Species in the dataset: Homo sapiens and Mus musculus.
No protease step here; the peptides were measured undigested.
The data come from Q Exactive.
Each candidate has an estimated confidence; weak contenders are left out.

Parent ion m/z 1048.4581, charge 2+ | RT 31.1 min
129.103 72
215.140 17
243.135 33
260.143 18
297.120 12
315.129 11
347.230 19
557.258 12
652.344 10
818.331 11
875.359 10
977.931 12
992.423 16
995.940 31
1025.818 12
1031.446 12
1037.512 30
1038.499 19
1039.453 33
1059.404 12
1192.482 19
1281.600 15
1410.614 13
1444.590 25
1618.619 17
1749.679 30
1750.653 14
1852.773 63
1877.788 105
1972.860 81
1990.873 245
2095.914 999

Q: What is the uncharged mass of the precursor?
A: The calculation (m/z − 1.00728) × 2 returns 2094.902 Da.

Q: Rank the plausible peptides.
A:
- LEGQEEEEDNRDSSMKLS | 0.99

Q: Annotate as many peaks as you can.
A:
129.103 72 ?
215.140 17 a2+
243.135 33 b2+
260.143 18 ?
297.120 12 int. EGQ-H2O
315.129 11 int. EGQ
347.230 19 y3+
557.258 12 b5+
652.344 10 y6+
818.331 11 ?
875.359 10 b15++
977.931 12 ?
992.423 16 ?
995.940 31 b17++
1025.818 12 ?
1031.446 12 ?
1037.512 30 y9+
1038.499 19 ?
1039.453 33 prec-H2O++
1059.404 12 b9+
1192.482 19 ?
1281.600 15 ?
1410.614 13 y12+
1444.590 25 b12+
1618.619 17 ?
1749.679 30 b15+
1750.653 14 ?
1852.773 63 ?
1877.788 105 b16+
1972.860 81 b17-H2O+
1990.873 245 b17+
2095.914 999 prec+

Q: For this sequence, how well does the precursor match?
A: The calculated value is m/z 1048.4579, and the resulting error is +0.2 ppm.